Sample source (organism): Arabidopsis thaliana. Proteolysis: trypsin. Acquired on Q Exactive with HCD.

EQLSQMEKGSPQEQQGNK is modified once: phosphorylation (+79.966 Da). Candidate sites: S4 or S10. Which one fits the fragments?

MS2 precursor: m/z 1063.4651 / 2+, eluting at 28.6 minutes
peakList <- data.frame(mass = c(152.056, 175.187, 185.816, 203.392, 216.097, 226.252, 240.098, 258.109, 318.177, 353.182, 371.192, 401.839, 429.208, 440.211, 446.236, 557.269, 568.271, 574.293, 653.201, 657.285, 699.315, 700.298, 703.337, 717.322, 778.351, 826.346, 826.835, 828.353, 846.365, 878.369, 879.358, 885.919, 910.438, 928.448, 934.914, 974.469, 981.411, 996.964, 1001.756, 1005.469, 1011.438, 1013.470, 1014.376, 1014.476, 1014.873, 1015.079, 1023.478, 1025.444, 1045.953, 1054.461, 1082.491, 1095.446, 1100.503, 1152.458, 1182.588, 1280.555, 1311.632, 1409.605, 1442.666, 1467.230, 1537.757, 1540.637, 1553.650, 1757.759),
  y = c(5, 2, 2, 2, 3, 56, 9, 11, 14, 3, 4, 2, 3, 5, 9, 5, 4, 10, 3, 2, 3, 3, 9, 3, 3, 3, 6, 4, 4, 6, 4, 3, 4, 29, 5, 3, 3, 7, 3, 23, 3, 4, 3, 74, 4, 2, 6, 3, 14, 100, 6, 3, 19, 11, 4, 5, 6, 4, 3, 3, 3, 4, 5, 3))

Site = S10; peptide = EQLSQMEKGS[+79.9663]PQEQQGNK. For b7 at 846.365, y10 at 1152.458 and y11 at 1280.555, S10 gives a match and placement on S4 gives none.

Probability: 0.99
Interpreted peaks: 216.097 is internal SQ, 240.098 is b2-H2O, 258.109 is b2, 318.177 is y3, 353.182 is b3-H2O, 371.192 is b3, 429.208 is y4-NH3, 440.211 is b4-H2O, 446.236 is y4, 557.269 is y5-NH3, 568.271 is b5-H2O, 574.293 is y5, 699.315 is b6-H2O, 700.298 is b6-NH3, 703.337 is y6, 717.322 is b6, 826.346 is y14-NH3++, 828.353 is b7-H2O, 846.365 is b7, 878.369 is y15++, 885.919 is y16-H3PO4++, 910.438 is y8-H2O, 928.448 is y8, 934.914 is y16++, 974.469 is b8, 981.411 is b17-H2O++, 1013.470 is b9-H2O, 1014.476 is p-H3PO4++, 1054.461 is p-H2O++, 1095.446 is y9, 1100.503 is b10-H3PO4, 1152.458 is y10, 1182.588 is y11-H3PO4, 1280.555 is y11, 1311.632 is y12-H3PO4, 1409.605 is y12, 1442.666 is y13-H3PO4, 1540.637 is y13